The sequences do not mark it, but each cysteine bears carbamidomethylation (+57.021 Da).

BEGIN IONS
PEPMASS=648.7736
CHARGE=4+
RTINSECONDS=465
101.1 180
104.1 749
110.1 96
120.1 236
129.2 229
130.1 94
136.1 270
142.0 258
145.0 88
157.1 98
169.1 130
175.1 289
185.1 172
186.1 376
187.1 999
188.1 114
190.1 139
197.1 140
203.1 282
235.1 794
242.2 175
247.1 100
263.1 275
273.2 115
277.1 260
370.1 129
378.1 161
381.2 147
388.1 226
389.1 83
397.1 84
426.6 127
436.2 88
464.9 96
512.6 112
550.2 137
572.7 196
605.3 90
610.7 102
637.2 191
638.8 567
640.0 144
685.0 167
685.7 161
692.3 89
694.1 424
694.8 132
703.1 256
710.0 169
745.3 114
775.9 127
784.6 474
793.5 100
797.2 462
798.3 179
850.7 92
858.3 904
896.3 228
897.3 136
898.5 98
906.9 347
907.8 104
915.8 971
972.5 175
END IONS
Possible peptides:
#1 MMDSGQIDFYQHDKVCSNTCR | 99%
Molecular formula: C105H162N32O37S4 | Calculated mass: 2591.0661 Da | Backbone bonds with an ion: 12 of 20 | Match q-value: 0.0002 | Observed mass: 2591.065 Da | Residues the ladder does not order: S4-I7, F9-Y10, H12-K14, T19-C20
Interpreted peaks: y(1) (175.1); y(3) (436.2); y(4) (550.2); y(5) (637.2); y(6) (797.2); y(7) (896.3); y(10)++ (638.8); y(11)++ (703.1); y(13)++ (858.3); y(14)++ (915.8); b(2) (263.1); b(3) (378.1); y(1)-H2O (157.1); a(2) (235.1); y(12)++ or b(13)++ (784.6); immonium M (104.1); immonium H (110.1); immonium F (120.1); immonium Y (136.1); y(6) isotope (798.3); y(7) isotope (897.3)

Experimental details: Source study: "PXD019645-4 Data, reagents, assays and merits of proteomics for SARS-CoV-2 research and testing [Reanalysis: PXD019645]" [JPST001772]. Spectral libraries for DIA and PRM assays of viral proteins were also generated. The protease used was trypsin. These spectra were measured on Orbitrap Fusion Lumos. Fragments were measured at unit resolution, so match them within 0.5 m/z.